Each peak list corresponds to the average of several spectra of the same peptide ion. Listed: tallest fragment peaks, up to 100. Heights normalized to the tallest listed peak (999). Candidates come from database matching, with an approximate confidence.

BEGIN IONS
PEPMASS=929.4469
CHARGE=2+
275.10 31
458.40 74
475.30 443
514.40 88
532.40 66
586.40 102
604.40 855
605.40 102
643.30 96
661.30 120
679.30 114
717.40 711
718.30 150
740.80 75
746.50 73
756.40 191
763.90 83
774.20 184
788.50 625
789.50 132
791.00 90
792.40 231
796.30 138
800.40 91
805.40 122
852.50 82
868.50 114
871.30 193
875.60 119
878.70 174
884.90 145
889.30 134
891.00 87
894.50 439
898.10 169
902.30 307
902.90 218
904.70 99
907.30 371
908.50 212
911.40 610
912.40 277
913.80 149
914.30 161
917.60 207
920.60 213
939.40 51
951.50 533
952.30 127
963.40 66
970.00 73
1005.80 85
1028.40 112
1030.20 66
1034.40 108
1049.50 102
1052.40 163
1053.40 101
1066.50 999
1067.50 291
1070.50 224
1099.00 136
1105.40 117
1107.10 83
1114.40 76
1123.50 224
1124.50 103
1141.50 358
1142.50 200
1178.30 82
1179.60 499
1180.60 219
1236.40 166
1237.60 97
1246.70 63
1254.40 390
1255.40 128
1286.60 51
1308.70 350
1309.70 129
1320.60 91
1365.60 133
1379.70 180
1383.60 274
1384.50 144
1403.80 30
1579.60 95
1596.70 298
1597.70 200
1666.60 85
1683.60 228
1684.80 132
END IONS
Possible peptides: {"FTTEAEIDYAIENVSR": "99%"}
Mods: none; Formula: C81H124N20O30; Share of listed intensity explained: 57%; Protein's organism: Schizosaccharomyces pombe
Peaks accounted for: 458.40 is y4-NH3 | 475.30 is y4 | 532.40 is b5-H2O | 604.40 is y5 | 605.40 is y5 13C | 661.30 is b6-H2O | 679.30 is b6 | 717.40 is y6 | 718.30 is y6 13C | 788.50 is y7 | 789.50 is y7 13C | 792.40 is b7 | 805.40 is y14^2 | 889.30 is b8-H2O | 907.30 is b8 | 920.60 is precursor-H2O^2 | 951.50 is y8 | 1049.50 is y9-NH3 | 1052.40 is b9-H2O | 1053.40 is b9-H2O 13C | 1066.50 is y9 | 1067.50 is y9 13C | 1070.50 is b9 | 1123.50 is b10-H2O | 1124.50 is b10-H2O 13C | 1141.50 is b10 | 1142.50 is b10 13C | 1179.60 is y10 | 1180.60 is y10 13C | 1308.70 is y11 | 1309.70 is y11 13C | 1365.60 is b12-H2O | 1379.70 is y12 | 1383.60 is b12 | 1384.50 is b12 13C | 1596.70 is b14 | 1597.70 is b14 13C

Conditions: Origin (species): Schizosaccharomyces pombe. Fragmentation was done with CID. MS2 resolution: low (0.5 m/z tolerance).